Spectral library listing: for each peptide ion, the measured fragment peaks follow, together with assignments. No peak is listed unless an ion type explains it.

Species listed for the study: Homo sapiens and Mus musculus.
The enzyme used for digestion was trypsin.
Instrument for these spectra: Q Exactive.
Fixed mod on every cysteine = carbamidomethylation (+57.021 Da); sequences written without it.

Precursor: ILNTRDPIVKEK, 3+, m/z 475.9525
> 129.102 = 999 = y1-H2O
> 600.340 = 862 = y10 2+
> 199.180 = 750 = a2
> 656.883 = 742 = y11 2+
> 258.144 = 252 = y2-H2O
> 404.251 = 248 = y3
> 276.154 = 236 = y2
> 147.113 = 226 = y1
> 591.830 = 212 = y10-NH3 2+
> 487.222 = 202 = int. NTRD
> 503.320 = 193 = y4
> 227.175 = 148 = b2
> 810.455 = 148 = b7
> 130.086 = 123 = y1-NH3
> 713.398 = 118 = b6
> 713.448 = 115 = y6
> 543.317 = 108 = y9 2+
> 591.331 = 107 = y10-H2O 2+
> 648.376 = 107 = y11-NH3 2+
> 102.055 = 105 = immonium E
> 112.087 = 103 = immonium R-NH3
> 357.231 = 84 = y6 2+
Assignment confidence: high

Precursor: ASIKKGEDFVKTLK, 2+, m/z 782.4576
> 129.102 = 999 = y1-H2O
> 1036.565 = 250 = y9
> 1164.659 = 188 = y10
> 361.244 = 174 = y3
> 773.963 = 161 = precursor-H2O 2+ isotope
> 242.185 = 141 = y2-H2O
> 147.113 = 118 = y1
> 254.149 = 111 = b3-H2O
> 773.457 = 108 = precursor-H2O 2+
> 709.906 = 94 = b13 2+ isotope
> 646.882 = 85 = y11 2+
> 260.197 = 81 = y2
> 709.408 = 63 = b13 2+
> 735.478 = 61 = y6
> 1076.581 = 61 = b10 isotope
> 1075.580 = 60 = b10
> 703.424 = 56 = y12 2+
> 528.351 = 55 = b5
> 829.440 = 54 = b8
> 652.862 = 52 = b12 2+
> 700.400 = 52 = b13-H2O 2+
> 489.337 = 49 = y4
> 130.086 = 47 = y1-NH3
> 1203.664 = 44 = b11
> 1019.558 = 43 = y9-H2O isotope
> 582.833 = 40 = y10 2+
> 746.937 = 37 = y13 2+
> 1018.551 = 35 = y9-H2O
Assignment confidence: high

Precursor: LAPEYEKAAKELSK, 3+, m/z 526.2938
> 696.872 = 999 = y12 2+
> 464.916 = 563 = y12 3+
> 129.102 = 522 = y1-H2O
> 157.133 = 282 = a2
> 583.823 = 158 = y10 2+
> 185.128 = 149 = b2
> 648.344 = 126 = y11 2+
> 234.145 = 117 = y2
> 687.865 = 95 = y12-H2O 2+
> 147.113 = 90 = y1
> 136.076 = 79 = immonium Y
> 639.343 = 74 = y11-H2O 2+
> 874.539 = 57 = y8
> 675.403 = 54 = y6
> 476.271 = 49 = y4
> 130.086 = 47 = y1-NH3
> 390.164 = 46 = int. PEY
> 732.391 = 43 = y13 2+
> 1166.630 = 40 = y10
> 519.210 = 33 = int. PEYE
> 604.360 = 30 = y5
Assignment confidence: fairly high